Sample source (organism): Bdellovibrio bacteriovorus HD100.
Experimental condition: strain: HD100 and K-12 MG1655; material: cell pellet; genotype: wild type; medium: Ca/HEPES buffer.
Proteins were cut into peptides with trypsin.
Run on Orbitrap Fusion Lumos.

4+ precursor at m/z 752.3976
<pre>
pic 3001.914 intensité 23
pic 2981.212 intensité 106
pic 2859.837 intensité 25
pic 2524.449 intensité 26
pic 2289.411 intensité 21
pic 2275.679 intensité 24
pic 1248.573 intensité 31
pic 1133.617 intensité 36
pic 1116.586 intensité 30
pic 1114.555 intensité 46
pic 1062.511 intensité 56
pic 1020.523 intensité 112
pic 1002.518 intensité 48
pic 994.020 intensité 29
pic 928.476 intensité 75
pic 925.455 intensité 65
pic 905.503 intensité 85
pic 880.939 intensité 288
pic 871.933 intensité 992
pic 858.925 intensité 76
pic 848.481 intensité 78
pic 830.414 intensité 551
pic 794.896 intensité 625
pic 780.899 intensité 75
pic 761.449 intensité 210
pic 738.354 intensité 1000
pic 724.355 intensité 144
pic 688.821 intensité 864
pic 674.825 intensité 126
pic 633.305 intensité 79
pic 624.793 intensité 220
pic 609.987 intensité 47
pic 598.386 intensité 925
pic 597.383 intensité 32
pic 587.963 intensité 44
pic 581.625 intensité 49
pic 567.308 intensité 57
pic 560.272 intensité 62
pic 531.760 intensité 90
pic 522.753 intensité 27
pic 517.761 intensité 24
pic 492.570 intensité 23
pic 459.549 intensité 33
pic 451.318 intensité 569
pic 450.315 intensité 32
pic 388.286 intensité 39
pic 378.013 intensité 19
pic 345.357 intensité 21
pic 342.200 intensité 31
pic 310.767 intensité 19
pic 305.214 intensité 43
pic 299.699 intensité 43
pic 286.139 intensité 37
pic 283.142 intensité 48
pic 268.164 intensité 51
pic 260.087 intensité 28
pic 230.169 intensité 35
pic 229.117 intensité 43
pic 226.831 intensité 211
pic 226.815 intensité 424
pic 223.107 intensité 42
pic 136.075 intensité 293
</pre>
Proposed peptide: [TMTpro]-FDEQTHGEQVLATILDGSYFK[TMTpro]
Match probability: 99%
Modifications: a TMTpro tag on the N-terminus and a TMTpro tag on K21; Theoretical neutral mass: 3005.5631 Da; Precursor error: -0.6 ppm; Intensity explained: 80%; Cleavages seen: 17 of 20; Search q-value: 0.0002; Source protein: Arginine--tRNA ligase (argS, Q6MLI2); Species: Bdellovibrio bacteriovorus; Order not fixed by the main ion series: F1-D2, E3-T5
Annotated peaks: 136.075 (Imm-Y), 229.117 (int(LD)), 260.087 (int(DGS)), 286.139 (int(LDG)), 299.699 (y2(2+)), 305.214 (whole tag), 342.200 (int(ILD)), 451.318 (y1), 522.753 (b6-H2O(2+)), 531.760 (b6(2+)), 560.272 (b7(2+)), 567.308 (b2), 598.386 (y2), 624.793 (b8(2+)), 688.821 (b9(2+)), 738.354 (b10(2+)), 761.449 (y3), 794.896 (b11(2+)), 830.414 (b12(2+)), 848.481 (y4), 871.933 (b13-H2O(2+)), 880.939 (b13(2+)), 905.503 (y5), 925.455 (b5), 928.476 (b14-H2O(2+)), 994.020 (b15(2+)), 1002.518 (y6-H2O), 1020.523 (y6), 1062.511 (b6), 1114.555 (b18-H2O(2+)), 1116.586 (y7-NH3), 1133.617 (y7), 1248.573 (b8)